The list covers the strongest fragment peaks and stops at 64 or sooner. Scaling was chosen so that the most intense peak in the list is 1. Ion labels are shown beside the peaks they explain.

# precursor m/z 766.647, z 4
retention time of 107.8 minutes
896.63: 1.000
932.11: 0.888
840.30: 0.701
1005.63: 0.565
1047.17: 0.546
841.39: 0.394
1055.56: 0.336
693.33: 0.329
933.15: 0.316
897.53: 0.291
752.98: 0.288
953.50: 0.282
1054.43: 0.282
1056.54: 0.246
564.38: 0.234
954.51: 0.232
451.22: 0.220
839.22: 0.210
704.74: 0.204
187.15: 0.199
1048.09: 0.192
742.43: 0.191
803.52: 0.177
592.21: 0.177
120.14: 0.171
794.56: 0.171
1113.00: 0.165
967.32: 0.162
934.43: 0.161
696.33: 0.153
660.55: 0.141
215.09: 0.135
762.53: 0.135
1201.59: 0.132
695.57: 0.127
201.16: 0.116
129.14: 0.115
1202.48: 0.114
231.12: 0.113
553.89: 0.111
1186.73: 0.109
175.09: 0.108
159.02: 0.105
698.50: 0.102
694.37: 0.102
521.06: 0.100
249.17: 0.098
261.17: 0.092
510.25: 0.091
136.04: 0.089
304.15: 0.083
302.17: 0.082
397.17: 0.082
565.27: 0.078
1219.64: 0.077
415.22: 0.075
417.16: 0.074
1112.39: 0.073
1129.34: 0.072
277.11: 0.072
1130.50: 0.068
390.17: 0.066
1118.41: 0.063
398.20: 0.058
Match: none found

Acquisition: The proteins were cleaved with trypsin. The measurements used Orbitrap Fusion as the mass spectrometer and HCD for fragmentation. The fragment scans are low resolution (about ±0.5 m/z).